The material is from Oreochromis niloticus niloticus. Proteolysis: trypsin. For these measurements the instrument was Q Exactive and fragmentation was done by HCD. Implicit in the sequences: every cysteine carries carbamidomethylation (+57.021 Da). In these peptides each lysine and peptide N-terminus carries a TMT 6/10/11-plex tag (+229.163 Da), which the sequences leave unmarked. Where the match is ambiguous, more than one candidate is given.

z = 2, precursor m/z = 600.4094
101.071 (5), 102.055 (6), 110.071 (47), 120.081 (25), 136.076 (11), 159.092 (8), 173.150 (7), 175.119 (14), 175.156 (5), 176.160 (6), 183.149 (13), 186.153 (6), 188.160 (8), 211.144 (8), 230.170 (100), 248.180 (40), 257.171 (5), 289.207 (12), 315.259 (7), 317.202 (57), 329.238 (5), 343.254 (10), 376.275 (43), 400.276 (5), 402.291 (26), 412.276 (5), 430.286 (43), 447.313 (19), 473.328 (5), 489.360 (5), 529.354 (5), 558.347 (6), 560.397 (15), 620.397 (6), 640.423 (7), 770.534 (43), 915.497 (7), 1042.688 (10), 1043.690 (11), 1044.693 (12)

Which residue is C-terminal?
Lysine, symbol K.

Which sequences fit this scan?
{"SIPILAK": "good"}

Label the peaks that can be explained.
230.170 -> cleaved tag, 289.207 -> a1+, 317.202 -> b1+, 376.275 -> y1+, 402.291 -> a2+, 412.276 -> b2-H2O+, 430.286 -> b2+, 447.313 -> y2+, 560.397 -> y3+, 640.423 -> b4+, 770.534 -> y5+

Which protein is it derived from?
Ubiquitin-conjugating enzyme E2 variant 2 (UBE2V2, A0A669B509), residues 105 to 111.

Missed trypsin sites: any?
No missed sites.

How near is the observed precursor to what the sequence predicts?
By calculation the m/z is 600.4100, which means an error of -1.0 ppm.